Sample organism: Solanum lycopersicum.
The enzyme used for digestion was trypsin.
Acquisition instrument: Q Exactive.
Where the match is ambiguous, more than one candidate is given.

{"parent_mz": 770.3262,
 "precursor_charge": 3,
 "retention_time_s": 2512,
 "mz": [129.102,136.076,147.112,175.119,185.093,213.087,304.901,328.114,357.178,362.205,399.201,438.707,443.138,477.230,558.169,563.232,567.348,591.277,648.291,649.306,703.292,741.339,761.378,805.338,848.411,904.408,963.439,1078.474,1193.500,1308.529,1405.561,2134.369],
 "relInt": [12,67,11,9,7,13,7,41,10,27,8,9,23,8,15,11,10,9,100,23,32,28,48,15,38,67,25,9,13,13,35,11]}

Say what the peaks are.
y1 +K at 147.112; y4 +GSA at 362.205; y5 +D at 477.230; y6 +N at 591.277; y7 +G at 648.291; y8 +L at 761.378; y9 +S at 848.411; y10 +D at 963.439; y11 +D at 1078.474; y12 +D at 1193.500; y13 +D at 1308.529; y14 +P at 1405.561; y14^2 at 703.292; b7 at 805.338; b8 +V at 904.408; y1-H2O at 129.102; int. PD-CO at 185.093; int. PD at 213.087; int. PDD at 328.114; int. PDDD at 443.138; int. PDDDD at 558.169; imm Y at 136.076

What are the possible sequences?
YPDDKDAVPDDDDSLGNDGSAK [0.99]

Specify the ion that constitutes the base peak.
Ion: y7. m/z: 648.291. Corresponds to the last 7 residues (GNDGSAK), charge 1+.